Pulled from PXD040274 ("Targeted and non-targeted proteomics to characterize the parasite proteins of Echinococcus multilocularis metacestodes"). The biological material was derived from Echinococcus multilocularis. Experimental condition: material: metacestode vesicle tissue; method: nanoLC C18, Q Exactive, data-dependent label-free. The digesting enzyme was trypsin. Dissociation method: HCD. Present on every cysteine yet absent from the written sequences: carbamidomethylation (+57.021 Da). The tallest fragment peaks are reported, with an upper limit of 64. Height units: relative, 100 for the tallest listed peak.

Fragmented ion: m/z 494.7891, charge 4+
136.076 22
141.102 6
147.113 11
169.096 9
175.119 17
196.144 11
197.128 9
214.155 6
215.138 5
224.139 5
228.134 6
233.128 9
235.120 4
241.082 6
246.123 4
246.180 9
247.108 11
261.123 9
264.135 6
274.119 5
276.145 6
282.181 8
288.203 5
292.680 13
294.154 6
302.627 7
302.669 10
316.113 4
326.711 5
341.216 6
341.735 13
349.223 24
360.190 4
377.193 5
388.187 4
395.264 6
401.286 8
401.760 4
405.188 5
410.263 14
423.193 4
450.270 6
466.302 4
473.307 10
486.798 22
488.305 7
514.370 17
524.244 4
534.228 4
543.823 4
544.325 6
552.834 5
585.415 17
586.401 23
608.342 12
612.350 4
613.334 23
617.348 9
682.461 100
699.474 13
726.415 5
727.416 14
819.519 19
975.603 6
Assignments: {"y1 +R": 175.119, "y2 +I": 288.203, "y3 +I": 401.286, "y4 +I": 514.370, "y5 +A": 585.415, "y6 +P": 682.461, "y6 2+": 341.735, "y7 +H": 819.519, "y7 2+": 410.263, "y9 +GV": 975.603, "y9 2+": 488.305, "y10 2+ +E": 552.834, "y11 2+ +E": 617.348, "y10-H2O 2+": 543.823, "y11-H2O 2+": 608.342, "b2-H2O": 224.139, "b4-NH3": 450.270, "b5-H2O": 612.350, "b5-NH3": 613.334, "b6-NH3": 726.415, "a2": 214.155, "int. PA-CO": 141.102, "int. PA": 169.096, "int. PY-CO": 233.128, "int. HP": 235.120, "int. PY": 261.123, "int. PAI": 282.181, "int. GVH": 294.154, "int. EEG": 316.113, "int. PAII": 395.264, "imm. Y": 136.076, "y10-H2O 2+ isotope": 544.325}
Best match: QIKPYLEEGVHPAIIIR - 99%
Mods: none
Molecular formula: C92H150N24O24
Error: +0.9 ppm
Protein match: T-complex protein 1 subunit eta (EmuJ_000576700, A0A068Y841)
Residues: 107-123
Taxon: Echinococcus multilocularis
Precursor neutral mass: 1975.127 Da
Order not shown by the fragments: Q1-L6, G9-V10